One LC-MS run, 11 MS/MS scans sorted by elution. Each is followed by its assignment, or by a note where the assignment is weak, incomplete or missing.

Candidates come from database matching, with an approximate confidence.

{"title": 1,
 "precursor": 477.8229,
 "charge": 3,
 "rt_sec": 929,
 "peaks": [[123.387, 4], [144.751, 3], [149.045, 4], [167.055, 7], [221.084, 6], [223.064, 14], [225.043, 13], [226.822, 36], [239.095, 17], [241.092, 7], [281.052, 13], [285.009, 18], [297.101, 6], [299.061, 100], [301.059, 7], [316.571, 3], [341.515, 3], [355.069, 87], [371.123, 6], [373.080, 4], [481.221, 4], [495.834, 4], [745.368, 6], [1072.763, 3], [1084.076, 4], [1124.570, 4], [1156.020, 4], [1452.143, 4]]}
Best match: no peptide assigned
Precursor neutral mass: 1430.447 Da

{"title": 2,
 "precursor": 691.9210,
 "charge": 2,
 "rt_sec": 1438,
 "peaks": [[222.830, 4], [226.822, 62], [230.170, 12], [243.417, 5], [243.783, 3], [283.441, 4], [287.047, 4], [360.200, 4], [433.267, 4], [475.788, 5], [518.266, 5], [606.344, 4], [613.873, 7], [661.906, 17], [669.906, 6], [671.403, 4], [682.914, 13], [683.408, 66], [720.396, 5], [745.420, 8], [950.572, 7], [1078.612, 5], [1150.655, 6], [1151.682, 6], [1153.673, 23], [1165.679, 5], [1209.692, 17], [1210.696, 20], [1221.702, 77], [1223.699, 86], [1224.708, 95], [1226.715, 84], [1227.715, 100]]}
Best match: unidentified
Precursor neutral mass: 1381.827 Da

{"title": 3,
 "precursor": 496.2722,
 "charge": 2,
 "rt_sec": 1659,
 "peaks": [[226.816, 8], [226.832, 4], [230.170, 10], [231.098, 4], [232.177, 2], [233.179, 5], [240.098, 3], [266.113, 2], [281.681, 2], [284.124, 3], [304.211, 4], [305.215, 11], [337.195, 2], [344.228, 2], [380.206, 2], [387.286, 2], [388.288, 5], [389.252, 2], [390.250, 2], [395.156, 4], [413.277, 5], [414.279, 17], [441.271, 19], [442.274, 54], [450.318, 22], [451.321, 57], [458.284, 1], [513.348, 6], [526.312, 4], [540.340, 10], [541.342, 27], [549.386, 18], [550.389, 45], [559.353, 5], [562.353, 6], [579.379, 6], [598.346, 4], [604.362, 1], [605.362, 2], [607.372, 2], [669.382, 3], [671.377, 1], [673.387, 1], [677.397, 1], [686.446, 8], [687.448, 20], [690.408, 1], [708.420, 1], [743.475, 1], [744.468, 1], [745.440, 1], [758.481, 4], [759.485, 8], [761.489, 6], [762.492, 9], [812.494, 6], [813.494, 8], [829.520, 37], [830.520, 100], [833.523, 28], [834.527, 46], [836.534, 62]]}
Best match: unknown
Precursor neutral mass: 990.530 Da

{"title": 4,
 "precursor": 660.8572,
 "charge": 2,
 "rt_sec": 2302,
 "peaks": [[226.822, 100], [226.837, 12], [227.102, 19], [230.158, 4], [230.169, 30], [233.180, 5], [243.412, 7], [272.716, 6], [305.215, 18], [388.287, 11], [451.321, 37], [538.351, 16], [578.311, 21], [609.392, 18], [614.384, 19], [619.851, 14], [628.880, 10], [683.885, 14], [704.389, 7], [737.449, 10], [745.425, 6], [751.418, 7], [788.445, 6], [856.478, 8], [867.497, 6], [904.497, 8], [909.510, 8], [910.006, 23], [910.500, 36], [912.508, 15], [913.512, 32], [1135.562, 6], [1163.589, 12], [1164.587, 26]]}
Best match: unassigned
Precursor neutral mass: 1319.700 Da

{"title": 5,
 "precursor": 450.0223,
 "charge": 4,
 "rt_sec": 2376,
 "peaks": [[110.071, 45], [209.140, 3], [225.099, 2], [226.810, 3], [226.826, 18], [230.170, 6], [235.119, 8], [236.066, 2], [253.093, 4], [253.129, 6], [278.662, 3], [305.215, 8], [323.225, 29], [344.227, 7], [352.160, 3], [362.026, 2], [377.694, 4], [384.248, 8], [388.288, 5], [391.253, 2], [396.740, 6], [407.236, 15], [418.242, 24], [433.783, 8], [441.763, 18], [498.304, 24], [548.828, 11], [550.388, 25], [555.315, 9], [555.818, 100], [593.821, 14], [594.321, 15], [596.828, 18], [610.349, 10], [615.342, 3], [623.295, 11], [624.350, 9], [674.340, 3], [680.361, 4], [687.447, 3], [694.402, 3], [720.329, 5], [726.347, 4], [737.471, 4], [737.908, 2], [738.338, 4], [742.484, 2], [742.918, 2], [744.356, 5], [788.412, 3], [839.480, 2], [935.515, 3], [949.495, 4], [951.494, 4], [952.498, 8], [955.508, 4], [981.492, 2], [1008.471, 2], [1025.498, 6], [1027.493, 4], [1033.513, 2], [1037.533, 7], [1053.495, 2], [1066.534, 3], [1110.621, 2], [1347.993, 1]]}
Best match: unidentified
Precursor neutral mass: 1796.060 Da

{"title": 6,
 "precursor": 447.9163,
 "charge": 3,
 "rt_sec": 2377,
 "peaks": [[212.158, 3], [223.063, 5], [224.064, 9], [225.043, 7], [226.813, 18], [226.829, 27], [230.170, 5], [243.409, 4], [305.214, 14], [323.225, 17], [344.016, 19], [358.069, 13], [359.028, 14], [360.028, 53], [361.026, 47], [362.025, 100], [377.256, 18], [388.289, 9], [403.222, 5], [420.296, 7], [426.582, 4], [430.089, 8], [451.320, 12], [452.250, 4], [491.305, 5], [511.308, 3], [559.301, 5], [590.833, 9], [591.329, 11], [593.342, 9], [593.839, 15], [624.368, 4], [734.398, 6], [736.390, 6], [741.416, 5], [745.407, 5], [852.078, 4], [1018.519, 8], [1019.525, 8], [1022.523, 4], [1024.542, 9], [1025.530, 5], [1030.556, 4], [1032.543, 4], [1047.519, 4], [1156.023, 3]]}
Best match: unidentified
Precursor neutral mass: 1340.727 Da

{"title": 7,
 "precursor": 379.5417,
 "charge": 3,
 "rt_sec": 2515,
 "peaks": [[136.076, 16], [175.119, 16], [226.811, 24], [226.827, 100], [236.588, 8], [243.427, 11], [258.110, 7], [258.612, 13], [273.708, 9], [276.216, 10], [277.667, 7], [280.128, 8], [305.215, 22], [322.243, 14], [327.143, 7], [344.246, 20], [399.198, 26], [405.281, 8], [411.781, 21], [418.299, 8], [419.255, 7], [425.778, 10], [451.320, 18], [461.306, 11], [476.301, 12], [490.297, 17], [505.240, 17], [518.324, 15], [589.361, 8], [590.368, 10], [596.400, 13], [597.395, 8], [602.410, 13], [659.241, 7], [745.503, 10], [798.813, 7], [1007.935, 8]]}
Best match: not identified
Precursor neutral mass: 1135.603 Da

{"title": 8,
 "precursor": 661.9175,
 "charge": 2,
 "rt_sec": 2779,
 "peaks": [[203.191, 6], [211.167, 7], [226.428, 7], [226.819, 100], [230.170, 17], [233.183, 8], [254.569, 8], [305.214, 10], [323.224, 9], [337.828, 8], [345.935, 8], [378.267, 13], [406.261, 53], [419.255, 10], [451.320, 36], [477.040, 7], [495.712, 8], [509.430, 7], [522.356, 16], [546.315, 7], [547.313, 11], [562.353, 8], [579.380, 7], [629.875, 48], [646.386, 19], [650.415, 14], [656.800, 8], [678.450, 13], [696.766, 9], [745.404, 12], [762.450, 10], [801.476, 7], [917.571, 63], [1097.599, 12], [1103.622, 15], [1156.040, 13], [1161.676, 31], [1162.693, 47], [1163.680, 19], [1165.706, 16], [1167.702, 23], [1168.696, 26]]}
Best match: [TMTpro]-TLGPQAK[TMTpro] (0.30); alternatively none of these (0.70)
Precursor neutral mass: 1321.820 Da
Assignments:
305.214,whole tag
378.267,a1
406.261,b1
451.320,y1
522.356,y2
650.415,y3
801.476,b5
917.571,y6

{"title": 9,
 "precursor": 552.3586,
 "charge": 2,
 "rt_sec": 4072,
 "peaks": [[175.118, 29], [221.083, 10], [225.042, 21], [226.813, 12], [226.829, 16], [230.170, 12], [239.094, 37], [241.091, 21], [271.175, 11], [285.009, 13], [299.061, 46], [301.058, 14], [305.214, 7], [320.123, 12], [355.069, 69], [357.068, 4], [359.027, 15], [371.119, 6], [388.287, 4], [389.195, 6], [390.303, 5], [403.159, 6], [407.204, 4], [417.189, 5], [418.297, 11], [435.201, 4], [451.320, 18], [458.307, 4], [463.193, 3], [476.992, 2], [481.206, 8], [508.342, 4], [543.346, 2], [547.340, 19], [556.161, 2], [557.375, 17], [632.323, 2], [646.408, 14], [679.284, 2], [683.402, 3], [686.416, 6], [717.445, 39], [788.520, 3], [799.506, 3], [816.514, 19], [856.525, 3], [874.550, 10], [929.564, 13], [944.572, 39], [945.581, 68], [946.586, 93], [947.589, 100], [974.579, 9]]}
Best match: [TMTpro]-IEVAVLR (0.90)
Elemental formula: C44[13C]7H91N11[15N]2O13; Precursor error: -0.8 ppm; From protein: histidine kinase (Bd2843, Q6MJD6); Precursor neutral mass: 1102.703 Da; Order not shown by the fragments: none
Assignments:
175.118,y1
271.175,y2-NH3
305.214,whole tag
390.303,a1
418.297,b1
458.307,y4
547.340,b2
557.375,y5
646.408,b3
686.416,y6
717.445,b4
788.520,a5
816.514,b5

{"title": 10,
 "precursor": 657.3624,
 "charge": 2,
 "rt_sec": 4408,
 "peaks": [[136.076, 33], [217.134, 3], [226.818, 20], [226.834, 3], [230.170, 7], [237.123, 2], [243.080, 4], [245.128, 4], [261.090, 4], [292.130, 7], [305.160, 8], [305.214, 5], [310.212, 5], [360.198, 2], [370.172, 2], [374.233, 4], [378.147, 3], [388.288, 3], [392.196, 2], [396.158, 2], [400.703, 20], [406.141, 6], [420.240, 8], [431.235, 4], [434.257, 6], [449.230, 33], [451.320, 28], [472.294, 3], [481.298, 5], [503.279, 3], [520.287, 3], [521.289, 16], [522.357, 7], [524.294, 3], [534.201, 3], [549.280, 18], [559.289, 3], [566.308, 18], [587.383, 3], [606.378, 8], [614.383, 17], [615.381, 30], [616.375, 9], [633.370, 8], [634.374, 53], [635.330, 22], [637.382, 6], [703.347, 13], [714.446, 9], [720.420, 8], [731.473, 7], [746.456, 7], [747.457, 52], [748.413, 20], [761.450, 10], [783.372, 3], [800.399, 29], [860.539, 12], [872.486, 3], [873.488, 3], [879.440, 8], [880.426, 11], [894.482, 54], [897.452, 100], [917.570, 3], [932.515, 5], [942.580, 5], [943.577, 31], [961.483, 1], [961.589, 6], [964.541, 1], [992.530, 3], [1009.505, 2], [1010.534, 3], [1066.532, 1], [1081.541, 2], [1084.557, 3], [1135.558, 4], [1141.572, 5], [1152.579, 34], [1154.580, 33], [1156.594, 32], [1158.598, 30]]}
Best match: [TMTpro]-DSQIPFFR (0.35); alternatively none of these (0.65)
Precursor neutral mass: 1312.710 Da
Assignments:
305.160,y2-NH3
305.214,whole tag
420.240,b1
549.280,y4-NH3
566.308,y4
635.330,b3
720.420,a4
748.413,b4
894.482,y7
964.541,a6
992.530,b6
Probable co-eluting peptide: [TMTpro]-ESILLTIPPGSQAGQR [z=3] - y3 360.198, y4 431.235, b2 521.289, y5 559.289, b3 634.374, y7 703.347, b4 747.457, y8 800.399, b5 860.539, y9 897.452, b6 961.589, y10 1010.534

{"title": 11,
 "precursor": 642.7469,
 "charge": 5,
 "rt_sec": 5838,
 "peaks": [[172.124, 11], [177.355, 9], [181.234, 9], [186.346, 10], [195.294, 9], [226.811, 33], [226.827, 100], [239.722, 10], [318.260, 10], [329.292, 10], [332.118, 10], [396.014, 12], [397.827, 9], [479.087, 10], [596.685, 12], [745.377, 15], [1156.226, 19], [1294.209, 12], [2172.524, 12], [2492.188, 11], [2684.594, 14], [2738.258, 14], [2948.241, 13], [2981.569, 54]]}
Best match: no peptide assigned
Precursor neutral mass: 3208.698 Da

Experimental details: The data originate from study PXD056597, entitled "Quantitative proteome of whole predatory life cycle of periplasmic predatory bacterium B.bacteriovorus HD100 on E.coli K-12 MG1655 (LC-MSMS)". Source organism: Bdellovibrio bacteriovorus HD100. Cell pellets boiled in SDS/DTT, SP3 cleanup, trypsin digestion, TMTpro 18-plex labelling with pooled reference, high-pH reversed-phase prefractionation into 9 pools, nano-LC C18 DDA on Orbitrap with HCD. The sample: strain: HD100 and K-12 MG1655; material: cell pellet; genotype: wild type; medium: Ca/HEPES buffer. Enzyme used for proteolysis: trypsin. The mass spectrometer used for acquisition was Orbitrap Fusion Lumos.